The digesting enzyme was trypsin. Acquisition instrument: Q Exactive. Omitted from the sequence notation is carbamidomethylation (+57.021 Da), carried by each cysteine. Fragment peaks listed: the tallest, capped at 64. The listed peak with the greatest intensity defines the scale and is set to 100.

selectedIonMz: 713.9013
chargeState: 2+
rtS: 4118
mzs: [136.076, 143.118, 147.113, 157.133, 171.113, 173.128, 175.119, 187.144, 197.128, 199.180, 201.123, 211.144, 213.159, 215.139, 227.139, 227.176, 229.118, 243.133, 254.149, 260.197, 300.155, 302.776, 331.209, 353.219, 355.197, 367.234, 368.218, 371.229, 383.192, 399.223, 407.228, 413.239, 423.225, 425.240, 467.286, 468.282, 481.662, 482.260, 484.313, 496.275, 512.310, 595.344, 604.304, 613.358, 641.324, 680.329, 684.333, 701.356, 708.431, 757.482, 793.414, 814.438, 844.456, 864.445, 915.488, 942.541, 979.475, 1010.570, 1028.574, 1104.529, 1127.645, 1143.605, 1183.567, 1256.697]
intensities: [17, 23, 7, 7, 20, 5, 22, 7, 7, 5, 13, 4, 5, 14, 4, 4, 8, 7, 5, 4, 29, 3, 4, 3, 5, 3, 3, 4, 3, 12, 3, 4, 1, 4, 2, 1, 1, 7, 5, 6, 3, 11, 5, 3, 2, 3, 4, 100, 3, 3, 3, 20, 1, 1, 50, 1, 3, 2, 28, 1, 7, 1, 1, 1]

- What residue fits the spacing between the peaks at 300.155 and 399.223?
  They sit 99.068 apart, and that matches valine (V) (residue mass 99.068).

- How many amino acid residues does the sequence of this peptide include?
  A total of 14 residues.

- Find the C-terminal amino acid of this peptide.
  R = arginine.

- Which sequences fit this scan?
  * GIEVLTIPGSEVGR [99%]

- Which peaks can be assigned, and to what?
  a2	143.12
b2	171.11
y1	175.12
int. LT-CO	187.14
int. LT-H2O	197.13
int. EV-CO	201.12
int. IP	211.14
int. VL	213.16
int. LT	215.14
int. EV	229.12
int. IE	243.13
b3	300.16
y3	331.21
int. IPGS	355.20
a4	371.23
b4	399.22
a5	484.31
b5	512.31
b6-H2O	595.34
y6	604.30
b6	613.36
y7-NH3	684.33
y7	701.36
b7-H2O	708.43
y8	814.44
y9	915.49
y10-H2O	1010.57
y10	1028.57
y11	1127.65

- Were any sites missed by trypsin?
  No missed cleavages.

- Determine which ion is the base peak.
  You are looking at y7 at m/z 701.356, which corresponds to the last 7 residues (PGSEVGR), charge 1+.

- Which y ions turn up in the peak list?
  y1, y3, y6, y7, y8, y9, y10 and y11.

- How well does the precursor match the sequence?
  The deviation from the calculated m/z of 713.8986 is +3.7 ppm.